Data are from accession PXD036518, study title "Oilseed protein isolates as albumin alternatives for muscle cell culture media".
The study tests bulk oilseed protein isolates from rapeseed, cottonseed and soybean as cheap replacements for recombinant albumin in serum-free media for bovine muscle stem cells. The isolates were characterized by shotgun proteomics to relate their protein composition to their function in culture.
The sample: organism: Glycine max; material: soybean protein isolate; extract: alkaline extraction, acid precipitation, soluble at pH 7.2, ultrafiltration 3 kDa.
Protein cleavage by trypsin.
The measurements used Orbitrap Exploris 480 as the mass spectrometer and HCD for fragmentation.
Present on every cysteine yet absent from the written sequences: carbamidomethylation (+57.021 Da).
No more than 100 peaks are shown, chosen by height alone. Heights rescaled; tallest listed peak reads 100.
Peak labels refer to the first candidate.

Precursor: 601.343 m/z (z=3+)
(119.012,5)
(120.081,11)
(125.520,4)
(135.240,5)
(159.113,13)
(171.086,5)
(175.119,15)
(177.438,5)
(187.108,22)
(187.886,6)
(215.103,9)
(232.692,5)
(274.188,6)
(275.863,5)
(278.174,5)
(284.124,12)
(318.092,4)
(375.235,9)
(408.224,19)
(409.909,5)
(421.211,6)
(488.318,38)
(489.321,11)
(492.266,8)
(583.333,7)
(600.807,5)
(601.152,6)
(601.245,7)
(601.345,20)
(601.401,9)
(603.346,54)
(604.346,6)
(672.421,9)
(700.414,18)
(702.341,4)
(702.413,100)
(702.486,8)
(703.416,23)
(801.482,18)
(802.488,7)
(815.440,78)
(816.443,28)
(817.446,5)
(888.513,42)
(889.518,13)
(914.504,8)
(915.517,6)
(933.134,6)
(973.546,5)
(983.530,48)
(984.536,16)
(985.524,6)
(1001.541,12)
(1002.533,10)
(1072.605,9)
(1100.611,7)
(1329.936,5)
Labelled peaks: 175.119 y1+ +R | 274.188 y2+ +V | 375.235 y3+ +T | 488.318 y4+ +L | 603.346 y5+ +D | 702.413 y6+ +V | 801.482 y7+ +V | 888.513 y8+ +S | 700.414 b6+ | 815.440 b7+ +D | 408.224 b7++ | 914.504 b8+ +V | 1001.541 b9+ +S | 1100.611 b10+ +V | 583.333 b5-H2O+ | 983.530 b9-H2O+ | 492.266 b9-H2O++ | 672.421 a6+ | 973.546 a9+ | 601.345 parent+++ | 159.113 int(VS-CO) | 187.108 int(VS) | 215.103 int(VD) | 120.081 imm F | 489.321 y4+ isotope | 604.346 y5+ isotope | 703.416 y6+ isotope | 802.488 y7+ isotope | 816.443 b7+ isotope | 817.446 b7+ 2nd isotope | 889.518 y8+ isotope | 984.536 b9-H2O+ isotope
Best candidate: FRVPTVDVSVVDLTVR [very strong]
Modifications: none
Monoisotopic mass: 1801.0098 Da
Intensity explained: 82%
Bond coverage: 10 of 15
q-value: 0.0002
Cleavage: one end was not made by the enzyme